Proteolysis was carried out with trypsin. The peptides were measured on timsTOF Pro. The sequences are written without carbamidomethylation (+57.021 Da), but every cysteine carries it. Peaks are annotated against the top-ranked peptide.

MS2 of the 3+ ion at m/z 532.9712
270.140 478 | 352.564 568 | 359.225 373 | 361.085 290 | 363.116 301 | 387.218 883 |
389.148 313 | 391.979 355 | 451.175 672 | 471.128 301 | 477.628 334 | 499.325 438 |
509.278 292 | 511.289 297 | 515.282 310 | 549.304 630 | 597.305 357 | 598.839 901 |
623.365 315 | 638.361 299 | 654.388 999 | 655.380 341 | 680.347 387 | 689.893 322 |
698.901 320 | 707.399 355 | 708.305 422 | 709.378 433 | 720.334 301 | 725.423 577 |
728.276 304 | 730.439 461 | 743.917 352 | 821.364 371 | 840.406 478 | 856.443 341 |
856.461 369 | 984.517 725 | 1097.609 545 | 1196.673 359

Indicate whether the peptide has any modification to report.
The answer is no.

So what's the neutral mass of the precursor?
1595.892 Da, obtained as 3 × (m/z − 1.00728).

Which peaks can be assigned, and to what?
b(3)-H2O = 270.14, int SSLV = 387.22, y(4)-H2O = 499.33, y(9) 2+ = 549.30, y(10) 2+ = 598.84, y(5) = 654.39, y(11) 2+ = 655.38, y(12)-H2O 2+ = 689.89, y(12) 2+ = 698.90, y(6) = 725.42, y(7) = 856.46, y(8) = 984.52, y(9) = 1097.61, y(10) = 1196.67

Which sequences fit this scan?
LSSLVIQMAHKEIK (high)

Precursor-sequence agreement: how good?
Error in ppm: -9.5 (calculated m/z 532.9762).

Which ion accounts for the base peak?
The peak at m/z 654.388 is assigned to y(5), which represents the last 5 residues (HKEIK), charge 1+.

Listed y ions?
y5, y6, y7, y8, y9, y10, y11 and y12.

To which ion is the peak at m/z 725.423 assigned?
m/z 725.423 is due to y(6), that is, the last 6 residues (AHKEIK), charge 1+.